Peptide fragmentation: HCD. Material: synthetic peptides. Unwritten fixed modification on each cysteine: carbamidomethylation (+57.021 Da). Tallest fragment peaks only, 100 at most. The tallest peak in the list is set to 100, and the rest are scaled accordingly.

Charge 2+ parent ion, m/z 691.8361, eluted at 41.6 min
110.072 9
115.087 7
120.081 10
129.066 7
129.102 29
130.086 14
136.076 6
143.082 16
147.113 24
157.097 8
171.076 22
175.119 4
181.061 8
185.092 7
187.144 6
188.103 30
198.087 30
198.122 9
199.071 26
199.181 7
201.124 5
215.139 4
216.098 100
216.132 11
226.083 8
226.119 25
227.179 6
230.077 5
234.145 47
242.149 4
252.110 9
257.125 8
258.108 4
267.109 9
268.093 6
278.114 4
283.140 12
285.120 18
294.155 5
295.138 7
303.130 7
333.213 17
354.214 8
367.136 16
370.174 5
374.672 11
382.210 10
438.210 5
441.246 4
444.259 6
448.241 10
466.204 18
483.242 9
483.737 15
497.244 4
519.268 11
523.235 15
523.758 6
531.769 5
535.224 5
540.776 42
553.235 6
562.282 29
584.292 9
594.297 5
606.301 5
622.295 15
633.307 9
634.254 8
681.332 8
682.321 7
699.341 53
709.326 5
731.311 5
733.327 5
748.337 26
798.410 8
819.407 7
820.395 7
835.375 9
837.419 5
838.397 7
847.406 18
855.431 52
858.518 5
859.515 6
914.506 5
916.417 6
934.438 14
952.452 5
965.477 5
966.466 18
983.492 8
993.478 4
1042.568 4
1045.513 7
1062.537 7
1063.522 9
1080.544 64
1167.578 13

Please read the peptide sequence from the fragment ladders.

For precursor m/z 691.8361 and charge 2+: neutral mass 1381.658 Da.

y series, C-terminal end first, starting from the mass of water plus a proton (19.018):
y1 147.113: +128.095 = K
y2 234.145: +87.032 = S
y3 333.213: +99.068 = V
y4 448.241: +115.028 = D
y5 562.282: +114.041 = N
y6 699.341: +137.059 = H
y7 798.410: +99.069 = V
y8 855.431: +57.021 = G
y9 983.492: +128.061 = Q
y10 1080.544: +97.052 = P
y11 1167.578: +87.034 = S
MH+ - last y ion: 215.09 = a gap that may be N + T, or Q + S (this step gives no order)

With a proton (1.007) as the starting point, the b ladder from the N-terminus reads:
b2 216.098: +215.091 = a gap that may be N + T, or Q + S (this step gives no order)
b3 303.130: +87.032 = S

Reading, N- to C-terminus: <215.091>SPQGVHNDVSK (unresolved stretches are given as masses).

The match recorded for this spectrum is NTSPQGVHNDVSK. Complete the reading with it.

The gap of 215.091 is NT, calculated 215.091.
The whole peptide comes to 1381.659 Da, against 1381.658 measured.

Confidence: 99%
Annotation:
y1: 147.113
y2: 234.145
y3: 333.213
y4: 448.241
y5: 562.282
y6: 699.341
y7: 798.410
y8: 855.431
y9: 983.492
y10: 1080.544
y10²⁺: 540.776
y11: 1167.578
y11²⁺: 584.292
b2: 216.098
b3: 303.130
y1-H2O: 129.102
y1-NH3: 130.086
y2-H2O: 216.132
y6-H2O: 681.332
y6-NH3: 682.321
y8-H2O: 837.419
y9-H2O: 965.477
y9-NH3: 966.466
y9-H2O²⁺: 483.242
y9-NH3²⁺: 483.737
y10-H2O: 1062.537
y10-NH3: 1063.522
y10-H2O²⁺: 531.769
b2-H2O: 198.087
b2-NH3: 199.071
b3-H2O: 285.120
a2: 188.103
int GV: 157.097
int SP: 185.092
int PQ-CO: 198.122
int PQ: 226.119
int ND: 230.077
int HN: 252.110
int PQG: 283.140
int GVH: 294.155
int HND: 367.136
int SPQG: 370.174
int PQGV: 382.210
int VHND: 466.204
int PQGVH: 519.268
int PQGVHN: 633.307
Imm-H: 110.072